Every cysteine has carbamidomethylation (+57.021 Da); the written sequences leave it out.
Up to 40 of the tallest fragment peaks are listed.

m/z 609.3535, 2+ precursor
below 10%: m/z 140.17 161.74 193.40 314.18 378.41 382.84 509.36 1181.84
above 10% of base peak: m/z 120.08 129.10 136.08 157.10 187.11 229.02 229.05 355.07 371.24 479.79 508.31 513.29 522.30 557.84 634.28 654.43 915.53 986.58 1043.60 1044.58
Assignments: 120.08 (Imm-F); 157.10 (y(2)-H2O); 371.24 (b(4)); 513.29 (b(12)-H2O^2); 522.30 (b(12)^2); 654.43 (b(7)); 915.53 (b(10)); 986.58 (b(11)); 1043.60 (b(12))
Sequence: KGGKIGLFGGAGVG - 90%
Mods: none
Formula: C55H92N16O15
Calculated mass: 1216.6928 Da
Intensity explained: 39%
Bonds covered: 5 of 13
Neutral mass: 1216.692 Da

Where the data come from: Origin (species): Homo sapiens. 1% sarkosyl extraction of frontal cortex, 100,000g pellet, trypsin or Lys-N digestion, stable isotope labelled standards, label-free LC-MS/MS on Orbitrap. The sample: material: frontal cortex; clinical group: Alzheimer's disease. The proteins had been digested by Lys-N. Run on Orbitrap Eclipse, fragmented with HCD.